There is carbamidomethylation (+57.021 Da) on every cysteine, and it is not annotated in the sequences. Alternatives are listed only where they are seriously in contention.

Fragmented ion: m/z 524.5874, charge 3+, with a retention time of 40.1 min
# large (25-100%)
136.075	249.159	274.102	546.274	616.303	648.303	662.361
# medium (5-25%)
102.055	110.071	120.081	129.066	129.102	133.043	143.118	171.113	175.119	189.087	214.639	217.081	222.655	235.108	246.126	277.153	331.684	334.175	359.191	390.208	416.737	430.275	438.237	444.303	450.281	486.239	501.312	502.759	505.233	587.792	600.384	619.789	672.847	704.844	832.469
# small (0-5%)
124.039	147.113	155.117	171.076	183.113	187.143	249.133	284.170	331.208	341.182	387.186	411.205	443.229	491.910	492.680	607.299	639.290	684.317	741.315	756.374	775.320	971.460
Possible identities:
#1 YLGM[+15.9949]SEASASDIRR (99%)
Chemical formula: C64H106N20O24S; Calculated mass: 1570.7410 Da; Error: -0.4 ppm; Bond coverage: 8 of 13; Protein's organism: Marchantia polymorpha; Measured neutral mass: 1570.740 Da; Residues whose order the peaks leave open: A7-D11, I12-R13
Fragment annotation: y_1 175.119, y_3 444.303, y_3^2 222.655, y_8^2 438.237, y_9^2 502.759, y_10^2 546.274, y_11^2 619.789, y_12^2 648.303, y_13^2 704.844, b_2 277.153, b_3 334.175, y_11-CH4SO^2 587.792, y_12-CH4SO^2 616.303, y_13-CH4SO^2 672.847, a_2 249.159, internal LG-CO 143.118, internal LG 171.113, internal SE-CO 189.087, internal SE 217.081, internal ASD 274.102, internal ASDI 387.186, Imm-E 102.055, Imm-Y 136.075
Probable co-eluting peptide: ARETPEASGAVAVGVR, charge 3, m/z 523.95; its peaks: y_3 331.208, y_4 430.275, y_5 501.312, y_6 600.384

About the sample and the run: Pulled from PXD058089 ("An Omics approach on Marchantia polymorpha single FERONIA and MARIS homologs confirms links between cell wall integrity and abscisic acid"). In terms of species, the sample is from Marchantia polymorpha. Conditions of this sample: run type: fraction series; material: thallus with rhizoids; pooled conditions: Tak-1, Tak-2, Mpfer-1, Mpmri-1; extract: strong cation exchange fractionation; fraction: SCX fraction 8. Digestion of the proteins employed trypsin. Tandem mass spectra were obtained on Q Exactive Plus by means of HCD fragmentation.